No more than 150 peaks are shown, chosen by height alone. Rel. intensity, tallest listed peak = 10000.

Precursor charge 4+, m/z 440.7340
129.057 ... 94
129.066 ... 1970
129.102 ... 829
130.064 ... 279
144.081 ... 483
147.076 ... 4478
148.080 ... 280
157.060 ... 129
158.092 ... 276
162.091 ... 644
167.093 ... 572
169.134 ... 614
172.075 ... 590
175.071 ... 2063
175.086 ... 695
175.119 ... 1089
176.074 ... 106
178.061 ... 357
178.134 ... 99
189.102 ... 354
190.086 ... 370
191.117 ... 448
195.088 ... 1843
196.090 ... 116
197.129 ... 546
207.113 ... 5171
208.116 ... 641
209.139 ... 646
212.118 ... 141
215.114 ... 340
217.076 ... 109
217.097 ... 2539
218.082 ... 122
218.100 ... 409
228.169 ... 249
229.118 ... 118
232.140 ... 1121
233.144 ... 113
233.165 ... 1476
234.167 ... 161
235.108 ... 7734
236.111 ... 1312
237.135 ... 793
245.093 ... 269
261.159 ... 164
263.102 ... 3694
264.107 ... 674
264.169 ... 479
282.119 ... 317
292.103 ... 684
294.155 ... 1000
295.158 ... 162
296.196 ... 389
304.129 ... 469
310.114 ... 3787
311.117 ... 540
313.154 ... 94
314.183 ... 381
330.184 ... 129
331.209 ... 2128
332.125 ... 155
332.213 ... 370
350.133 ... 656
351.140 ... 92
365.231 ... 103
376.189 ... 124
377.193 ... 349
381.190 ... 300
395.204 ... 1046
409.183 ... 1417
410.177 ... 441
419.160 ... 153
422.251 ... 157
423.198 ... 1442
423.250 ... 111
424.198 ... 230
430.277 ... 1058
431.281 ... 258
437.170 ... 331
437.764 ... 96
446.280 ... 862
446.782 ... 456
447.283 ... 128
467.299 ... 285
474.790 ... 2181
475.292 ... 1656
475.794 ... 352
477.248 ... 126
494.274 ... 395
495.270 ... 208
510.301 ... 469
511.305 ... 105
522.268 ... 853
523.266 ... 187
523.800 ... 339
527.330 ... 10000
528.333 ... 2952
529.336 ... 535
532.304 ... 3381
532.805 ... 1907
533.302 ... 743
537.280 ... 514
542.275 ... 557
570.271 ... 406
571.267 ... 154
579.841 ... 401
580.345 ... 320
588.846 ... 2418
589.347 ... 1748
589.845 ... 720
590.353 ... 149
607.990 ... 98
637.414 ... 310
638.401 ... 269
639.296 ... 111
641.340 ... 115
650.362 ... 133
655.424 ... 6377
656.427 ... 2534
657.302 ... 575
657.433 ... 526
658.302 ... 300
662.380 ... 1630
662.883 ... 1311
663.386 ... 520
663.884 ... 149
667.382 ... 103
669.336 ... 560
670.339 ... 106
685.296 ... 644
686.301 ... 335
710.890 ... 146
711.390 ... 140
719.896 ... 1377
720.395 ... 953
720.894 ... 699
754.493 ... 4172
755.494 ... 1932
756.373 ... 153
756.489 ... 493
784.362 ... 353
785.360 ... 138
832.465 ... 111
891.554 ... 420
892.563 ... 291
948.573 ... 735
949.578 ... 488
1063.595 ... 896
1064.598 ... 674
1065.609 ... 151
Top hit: SSFDFIDGHVKPVVGR - near certain, 99%
Precursor mass error: +0.9 ppm | Order not fixed by the main ion series: none
Annotation: 175.12 = y1 | 232.14 = y2 | 331.21 = y3 | 430.28 = y4 | 527.33 = y5 | 264.17 = y5^2+ | 655.42 = y6 | 754.49 = y7 | 891.55 = y8 | 446.28 = y8^2+ | 948.57 = y9 | 474.79 = y9^2+ | 1063.60 = y10 | 532.30 = y10^2+ | 588.85 = y11^2+ | 662.38 = y12^2+ | 719.90 = y13^2+ | 175.07 = b2 | 437.17 = b4 | 158.09 = y1-NH3 | 215.11 = y2-NH3 | 314.18 = y3-NH3 | 510.30 = y5-NH3 | 638.40 = y6-NH3 | 437.76 = y8-NH3^2+ | 579.84 = y11-H2O^2+ | 710.89 = y13-H2O^2+ | 157.06 = b2-H2O | 304.13 = b3-H2O | 419.16 = b4-H2O | 756.37 = b14-NH3^2+ | 147.08 = a2 | 167.09 = internal GH-CO | 169.13 = internal PV-CO | 195.09 = internal GH | 197.13 = internal PV | 207.11 = internal SF-CO | 209.14 = internal HV-CO | 217.10 = internal SF-H2O | 228.17 = internal VK | 229.12 = internal ID | 233.17 = internal FI-CO | 235.11 = internal SF | 237.14 = internal HV | 261.16 = internal FI | 263.10 = internal FD | 294.16 = internal GHV | 296.20 = internal PVV | 310.11 = internal DGH | 332.13 = internal SFD-H2O | 350.13 = internal SFD | 365.23 = internal HVK | 376.19 = internal DFI | 409.18 = internal DGHV | 422.25 = internal GHVK | 423.20 = internal IDGH | 148.08 = a2 isotope | 176.07 = b2 isotope | 196.09 = internal GH isotope | 208.12 = internal SF-CO isotope | 218.10 = internal SF-H2O isotope | 233.14 = y2 isotope | 234.17 = internal FI-CO isotope | 236.11 = internal SF isotope | 264.11 = internal FD isotope | 295.16 = internal GHV isotope | 311.12 = internal DGH isotope | 332.21 = y3 isotope | 424.20 = internal IDGH isotope | 431.28 = y4 isotope | 446.78 = y8^2+ isotope | 447.28 = y8^2+ 2nd isotope | 475.29 = y9^2+ isotope | 475.79 = y9^2+ 2nd isotope | 511.31 = y5-NH3 isotope | 528.33 = y5 isotope | 529.34 = y5 2nd isotope | 532.81 = y10^2+ isotope | 533.30 = y10^2+ 2nd isotope | 580.35 = y11-H2O^2+ isotope | 589.35 = y11^2+ isotope | 589.85 = y11^2+ 2nd isotope | 656.43 = y6 isotope | 657.43 = y6 2nd isotope | 662.88 = y12^2+ isotope | 663.39 = y12^2+ 2nd isotope | 663.88 = y12^2+ 3rd isotope | 711.39 = y13-H2O^2+ isotope | 720.40 = y13^2+ isotope | 720.89 = y13^2+ 2nd isotope | 755.49 = y7 isotope | 892.56 = y8 isotope | 949.58 = y9 isotope | 1064.60 = y10 isotope | 1065.61 = y10 2nd isotope

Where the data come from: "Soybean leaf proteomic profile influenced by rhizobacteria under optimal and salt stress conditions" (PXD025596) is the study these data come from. Organism(s): Glycine max. Experimental condition: material: leaf; setting: growth chamber, vermiculite; time: 28 days after planting. Protease: trypsin. Mass spectrometer used: Q Exactive HF.